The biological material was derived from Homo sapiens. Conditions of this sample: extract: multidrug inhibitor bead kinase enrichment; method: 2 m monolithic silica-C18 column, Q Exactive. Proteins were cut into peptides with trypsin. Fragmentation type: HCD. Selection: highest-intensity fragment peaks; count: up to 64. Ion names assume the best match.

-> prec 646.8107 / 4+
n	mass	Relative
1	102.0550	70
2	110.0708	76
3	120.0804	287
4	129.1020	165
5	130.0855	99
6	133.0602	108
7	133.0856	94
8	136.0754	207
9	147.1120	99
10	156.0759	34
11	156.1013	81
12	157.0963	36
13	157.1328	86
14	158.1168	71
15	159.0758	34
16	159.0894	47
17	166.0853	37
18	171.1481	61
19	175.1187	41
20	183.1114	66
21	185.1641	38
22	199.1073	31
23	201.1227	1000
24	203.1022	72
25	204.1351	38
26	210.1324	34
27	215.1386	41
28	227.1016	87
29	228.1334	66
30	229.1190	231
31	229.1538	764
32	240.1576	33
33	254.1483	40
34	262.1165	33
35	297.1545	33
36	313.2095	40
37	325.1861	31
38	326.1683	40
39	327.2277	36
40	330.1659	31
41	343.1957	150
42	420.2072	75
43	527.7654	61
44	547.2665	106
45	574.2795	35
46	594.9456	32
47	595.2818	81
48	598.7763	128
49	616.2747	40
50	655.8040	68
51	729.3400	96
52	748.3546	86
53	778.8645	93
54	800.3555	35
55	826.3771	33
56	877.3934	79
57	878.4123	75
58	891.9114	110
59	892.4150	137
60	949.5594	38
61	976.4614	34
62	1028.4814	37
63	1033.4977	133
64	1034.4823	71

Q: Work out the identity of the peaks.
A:
- y1, 147.11
- y6, 748.35
- y7, 877.39
- y8, 976.46
- y8+++, 326.17
- y9, 1033.50
- y10++, 598.78
- y11++, 655.80
- y12++, 729.34
- y13++, 778.86
- y15++, 891.91
- y15+++, 594.95
- b2, 229.12
- b3, 330.17
- b10, 1028.48
- y1-H2O, 129.10
- y1-NH3, 130.09
- a2, 201.12
- GV internal, 157.10
- TG internal, 159.08
- PE-CO internal, 199.11
- IT internal, 215.14
- PE internal, 227.10
- FN internal, 262.12
- immonium E, 102.06
- immonium H, 110.07
- immonium F, 120.08
- immonium Y, 136.08
- y15++ isotope, 892.42

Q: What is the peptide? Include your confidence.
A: DITGTLSNPEVFNYGVETHEAYK
P(correct): 0.99

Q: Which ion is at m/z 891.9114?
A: At m/z 891.9114: y15++, corresponding to the last 15 residues (PEVFNYGVETHEAYK), charge 2+.

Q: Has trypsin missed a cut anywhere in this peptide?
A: No missed cleavages.

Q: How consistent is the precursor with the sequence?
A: From the calculated m/z, 646.8105, an error of +0.3 ppm follows.

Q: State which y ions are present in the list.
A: y1, y6, y7, y8, y9, y10, y11, y12, y13 and y15.